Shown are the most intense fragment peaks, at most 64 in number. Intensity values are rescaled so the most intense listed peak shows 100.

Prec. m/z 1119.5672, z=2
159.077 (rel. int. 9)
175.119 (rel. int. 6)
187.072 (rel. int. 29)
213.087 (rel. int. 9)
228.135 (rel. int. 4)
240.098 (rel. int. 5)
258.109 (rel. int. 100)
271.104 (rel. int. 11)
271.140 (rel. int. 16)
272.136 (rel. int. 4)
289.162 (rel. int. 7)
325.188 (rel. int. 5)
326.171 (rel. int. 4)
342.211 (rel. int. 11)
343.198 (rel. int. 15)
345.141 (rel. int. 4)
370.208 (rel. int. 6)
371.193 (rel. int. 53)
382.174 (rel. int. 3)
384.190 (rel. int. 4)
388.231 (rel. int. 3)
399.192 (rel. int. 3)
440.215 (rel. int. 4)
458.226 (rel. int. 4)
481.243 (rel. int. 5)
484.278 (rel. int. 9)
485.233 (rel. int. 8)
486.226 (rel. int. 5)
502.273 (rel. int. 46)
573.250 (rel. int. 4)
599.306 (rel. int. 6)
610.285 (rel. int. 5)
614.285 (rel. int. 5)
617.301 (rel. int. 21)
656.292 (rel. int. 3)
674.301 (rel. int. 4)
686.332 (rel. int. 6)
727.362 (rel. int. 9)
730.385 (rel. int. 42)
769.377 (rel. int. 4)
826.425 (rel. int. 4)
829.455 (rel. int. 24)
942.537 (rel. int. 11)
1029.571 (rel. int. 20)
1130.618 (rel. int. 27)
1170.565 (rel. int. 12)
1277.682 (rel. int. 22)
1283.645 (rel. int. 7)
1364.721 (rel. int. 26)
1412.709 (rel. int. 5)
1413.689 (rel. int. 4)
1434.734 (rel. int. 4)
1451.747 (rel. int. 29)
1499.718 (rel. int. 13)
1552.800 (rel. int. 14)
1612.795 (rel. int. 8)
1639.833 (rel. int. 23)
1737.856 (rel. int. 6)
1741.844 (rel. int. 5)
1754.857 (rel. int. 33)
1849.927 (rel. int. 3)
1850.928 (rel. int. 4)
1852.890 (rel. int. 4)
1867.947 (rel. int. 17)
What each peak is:
175.119  y1 +R
289.162  y2 +N
388.231  y3 +V
502.273  y4 +N
617.301  y5 +D
730.385  y6 +L
829.455  y7 +V
942.537  y8 +L
1029.571  y9 +S
1130.618  y10 +T
1277.682  y11 +F
1364.721  y12 +S
1451.747  y13 +S
1552.800  y14 +T
1639.833  y15 +S
1754.857  y16 +D
1867.947  y17 +I
187.072  b2 +DA
258.109  b3 +A
371.193  b4 +I
484.278  b5 +I
599.306  b6 +D
686.332  b7 +S
272.136  y2-NH3
1434.734  y13-NH3
1849.927  y17-H2O
240.098  b3-H2O
769.377  b8-H2O
159.077  a2
343.198  a4
1850.928  y17-H2O M+1
Proposed peptide: DAAIIDSTSSFTSLVLDNVNR (confidence 99%)
PTMs: none
Formula: C95H156N26O36
Calculated mass: 2237.1176 Da
Precursor error: +1.0 ppm
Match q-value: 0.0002

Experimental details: Species: Sus scrofa domesticus. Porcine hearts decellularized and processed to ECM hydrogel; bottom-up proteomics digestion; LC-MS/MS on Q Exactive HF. Sample details: material: decellularized heart extracellular matrix hydrogel. Protein cleavage by trypsin. Spectra were recorded on Q Exactive HF using HCD fragmentation.